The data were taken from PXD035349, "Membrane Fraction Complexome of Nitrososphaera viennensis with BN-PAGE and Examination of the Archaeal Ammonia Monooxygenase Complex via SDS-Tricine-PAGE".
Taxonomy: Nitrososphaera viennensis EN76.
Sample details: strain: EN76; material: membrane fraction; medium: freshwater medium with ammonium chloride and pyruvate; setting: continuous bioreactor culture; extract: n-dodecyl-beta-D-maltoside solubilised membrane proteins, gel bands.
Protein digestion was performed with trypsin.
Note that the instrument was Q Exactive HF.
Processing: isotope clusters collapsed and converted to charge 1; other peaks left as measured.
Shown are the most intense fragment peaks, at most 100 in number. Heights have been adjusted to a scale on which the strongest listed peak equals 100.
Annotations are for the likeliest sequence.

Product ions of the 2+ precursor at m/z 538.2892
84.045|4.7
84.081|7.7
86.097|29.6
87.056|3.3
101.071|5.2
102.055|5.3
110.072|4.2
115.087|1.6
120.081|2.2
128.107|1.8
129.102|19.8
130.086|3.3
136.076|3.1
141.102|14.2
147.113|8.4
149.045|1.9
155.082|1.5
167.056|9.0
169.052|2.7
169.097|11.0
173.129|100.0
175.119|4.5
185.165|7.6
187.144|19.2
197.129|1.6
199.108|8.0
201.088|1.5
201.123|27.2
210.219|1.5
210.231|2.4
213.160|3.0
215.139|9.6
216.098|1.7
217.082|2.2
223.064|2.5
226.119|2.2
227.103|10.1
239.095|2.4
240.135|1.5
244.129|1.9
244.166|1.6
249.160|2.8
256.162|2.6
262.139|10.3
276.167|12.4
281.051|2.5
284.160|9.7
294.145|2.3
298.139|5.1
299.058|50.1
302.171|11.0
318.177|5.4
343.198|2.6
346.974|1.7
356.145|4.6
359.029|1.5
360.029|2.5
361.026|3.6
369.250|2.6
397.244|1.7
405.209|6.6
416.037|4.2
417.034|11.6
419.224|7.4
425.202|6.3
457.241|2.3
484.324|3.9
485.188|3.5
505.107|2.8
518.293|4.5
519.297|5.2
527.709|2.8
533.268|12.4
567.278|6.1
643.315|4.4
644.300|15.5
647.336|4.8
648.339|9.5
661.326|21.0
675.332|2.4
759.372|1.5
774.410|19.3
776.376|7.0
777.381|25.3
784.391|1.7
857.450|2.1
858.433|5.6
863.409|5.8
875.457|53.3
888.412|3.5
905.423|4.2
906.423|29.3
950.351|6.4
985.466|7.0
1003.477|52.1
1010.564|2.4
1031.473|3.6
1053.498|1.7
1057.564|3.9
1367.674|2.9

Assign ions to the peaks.
- 147.113: y1+
- 318.177: y3+
- 419.224: y4+
- 533.268: y5+
- 661.326: y6+
- 774.410: y7+
- 875.457: y8+
- 201.123: b2+
- 302.171: b3+
- 129.102: y1-H2O+
- 130.086: y1-NH3+
- 244.129: y2-NH3+
- 643.315: y6-H2O+
- 644.300: y6-NH3+
- 857.450: y8-H2O+
- 858.433: y8-NH3+
- 284.160: b3-H2O+
- 397.244: b4-H2O+
- 173.129: a2+
- 343.198: int(TLQ)
- 457.241: int(TLQN)
- 84.045: imm. Q-NH3
- 84.081: imm. K-NH3
- 86.097: imm. L/I
- 87.056: imm. N
- 101.071: imm. Q

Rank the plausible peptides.
SITLQNTGNK
Posterior probability: 99%

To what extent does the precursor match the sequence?
A theoretical m/z of 538.2907 puts the error at -2.9 ppm.